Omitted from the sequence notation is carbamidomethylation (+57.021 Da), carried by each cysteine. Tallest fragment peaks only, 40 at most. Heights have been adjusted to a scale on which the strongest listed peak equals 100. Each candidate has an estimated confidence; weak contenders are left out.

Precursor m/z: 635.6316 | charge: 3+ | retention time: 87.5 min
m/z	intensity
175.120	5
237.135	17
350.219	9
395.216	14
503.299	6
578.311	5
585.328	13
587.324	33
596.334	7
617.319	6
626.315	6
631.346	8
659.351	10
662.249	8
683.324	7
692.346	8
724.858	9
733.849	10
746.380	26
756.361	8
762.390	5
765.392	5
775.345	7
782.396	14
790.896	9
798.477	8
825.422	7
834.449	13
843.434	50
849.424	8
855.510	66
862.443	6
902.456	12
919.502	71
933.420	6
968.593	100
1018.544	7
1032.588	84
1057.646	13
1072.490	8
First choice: FDHFDISAEPSAENVAR
Match confidence: 90%
Molecular formula: C83H121N23O29
Backbone bonds with an ion: 6 of 16
Order taken from the database: F1-I6, S7-A8, A12-A16
Peak labels:
175.120	y1
659.351	y6
746.380	y7
775.345	b6
825.422	y8-H2O
843.434	y8
933.420	b8

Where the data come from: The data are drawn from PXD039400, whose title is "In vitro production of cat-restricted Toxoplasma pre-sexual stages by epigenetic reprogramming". Organisms in this study: Homo sapiens and Toxoplasma gondii RH. Experimental condition: strain: RH AP2XII-1 mAID / AP2XI-2 mAID; material: infected human foreskin fibroblast cells; genotype: AP2XII-1 and AP2XI-2 conditional double knockdown (auxin-inducible degron); treatment: indole-3-acetic acid (AP2 depletion); time: 48 h; medium: DMEM with 10% fetal bovine serum. Protease: trypsin. Acquisition was done on Q Exactive HF.